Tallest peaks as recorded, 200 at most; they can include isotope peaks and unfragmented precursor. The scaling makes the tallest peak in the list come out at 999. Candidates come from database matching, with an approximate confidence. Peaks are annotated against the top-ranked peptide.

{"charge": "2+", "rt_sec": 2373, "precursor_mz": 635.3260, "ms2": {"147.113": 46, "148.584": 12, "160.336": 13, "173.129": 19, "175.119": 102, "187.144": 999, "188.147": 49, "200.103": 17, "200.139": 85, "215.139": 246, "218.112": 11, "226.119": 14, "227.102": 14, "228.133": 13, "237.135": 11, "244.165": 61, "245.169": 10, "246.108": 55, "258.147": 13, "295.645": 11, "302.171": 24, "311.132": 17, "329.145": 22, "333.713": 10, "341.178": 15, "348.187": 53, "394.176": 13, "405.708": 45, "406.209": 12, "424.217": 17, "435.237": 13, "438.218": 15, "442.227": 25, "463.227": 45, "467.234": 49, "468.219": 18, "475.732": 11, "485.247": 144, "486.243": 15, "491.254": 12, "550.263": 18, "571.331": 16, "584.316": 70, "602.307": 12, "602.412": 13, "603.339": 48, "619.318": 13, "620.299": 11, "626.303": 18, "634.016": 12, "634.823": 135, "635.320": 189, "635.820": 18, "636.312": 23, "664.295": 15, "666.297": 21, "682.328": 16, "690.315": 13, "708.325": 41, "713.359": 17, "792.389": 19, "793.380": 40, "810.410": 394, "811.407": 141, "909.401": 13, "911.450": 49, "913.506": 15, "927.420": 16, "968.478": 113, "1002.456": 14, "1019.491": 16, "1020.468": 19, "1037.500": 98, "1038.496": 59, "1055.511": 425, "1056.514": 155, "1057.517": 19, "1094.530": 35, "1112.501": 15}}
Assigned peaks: y1 +K 147.113; y3 +SN 348.187; y4 +H 485.247; y5 +V 584.316; y6 +E 713.359; y7 +P 810.410; y7(2+) 405.708; y8 +T 911.450; y9 +G 968.478; y10 +S 1055.511; b2 +TL 215.139; b3 +S 302.171; y4-H2O 467.234; y4-NH3 468.219; y7-NH3 793.380; y10-H2O 1037.500; b4-H2O 341.178; b5-H2O 442.227; a2 187.144; precursor(2+) 635.320; internal-PE 227.102; internal-VH 237.135; internal-SGT 246.108; internal-LSG 258.147; internal-PEVH 463.227; internal-PEVHS 550.263; a2 M+1 188.147; y7(2+) M+1 406.209; precursor(2+) M+1 635.820; y7 M+1 811.407; y10-H2O M+1 1038.496; y10 M+1 1056.514; y10 M+2 1057.517
Candidates:
- TLSGTPEVHSNK	99%
PTMs: none | Molecular formula: C53H88N16O20 | Calculated mass: 1268.6361 Da | Precursor mass error: +1.1 ppm | Bond coverage: 9 of 11 | From protein: Collagen alpha-3(VI) chain (COL6A3, P12111) | Organism: Homo sapiens | Neutral mass: 1268.637 Da | Residues whose order the peaks leave open: T1-L2, S10-N11

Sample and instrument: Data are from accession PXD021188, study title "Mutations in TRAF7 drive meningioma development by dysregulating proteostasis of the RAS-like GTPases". organism=Homo sapiens. Tryptic digests of meningeal cells; about 3 µg peptides on an Ultimate 3000 RSLCnano with in-house C18 column and 140 min gradient, coupled to a Q Exactive HF; data-dependent top-16 acquisition, positive mode, HCD. Recorded for this sample: material: primary meningeal cells; extract: tryptic digest, total proteome. The enzyme used for digestion was trypsin. The measurements were made on Q Exactive HF.